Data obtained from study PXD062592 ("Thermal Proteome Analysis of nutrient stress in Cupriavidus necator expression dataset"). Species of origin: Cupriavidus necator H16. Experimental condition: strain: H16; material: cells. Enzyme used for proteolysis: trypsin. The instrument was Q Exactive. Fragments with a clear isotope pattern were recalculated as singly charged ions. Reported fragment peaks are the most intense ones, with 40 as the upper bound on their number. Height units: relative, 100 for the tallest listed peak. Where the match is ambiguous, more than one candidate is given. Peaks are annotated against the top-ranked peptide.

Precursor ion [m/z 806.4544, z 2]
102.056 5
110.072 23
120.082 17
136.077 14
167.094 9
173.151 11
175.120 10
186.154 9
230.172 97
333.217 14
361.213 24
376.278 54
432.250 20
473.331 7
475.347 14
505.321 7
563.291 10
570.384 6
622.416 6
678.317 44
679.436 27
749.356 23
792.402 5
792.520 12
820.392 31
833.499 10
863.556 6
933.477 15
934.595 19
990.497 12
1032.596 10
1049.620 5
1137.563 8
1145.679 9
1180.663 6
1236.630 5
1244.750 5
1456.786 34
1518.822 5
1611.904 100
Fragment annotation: p at 1611.904 | intact tag at 230.172 | y1 at 376.278 | b4 at 678.317 | b6 at 820.392 | y4 at 679.436 | b1 at 361.213 | b5 at 749.356 | b2 at 432.250 | y7 at 934.595 | imm F at 120.082 | b7 at 933.477 | a1 at 333.217 | y2 at 475.347 | b8 at 990.497 | y5 at 792.520 | y8-NH3 at 1032.596 | b3 at 563.291 | b9 at 1137.563 | y6 at 863.556 | y9 at 1180.663 | y3 at 622.416 | b10 at 1236.630 | a6 at 792.402 | y8 at 1049.620
Proposed sequence: [TMT6plex]-MAMDAAIGFVK[TMT6plex] - confident, 99%
Mods: a TMT 6/10/11-plex tag on the N-terminus and a TMT 6/10/11-plex tag on K11
Chemical formula: C67[13C]8H124N14[15N]2O18S2
Calculated monoisotopic mass: 1610.8930 Da
Precursor mass error: +0.8 ppm
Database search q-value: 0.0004
Precursor neutral mass: 1610.894 Da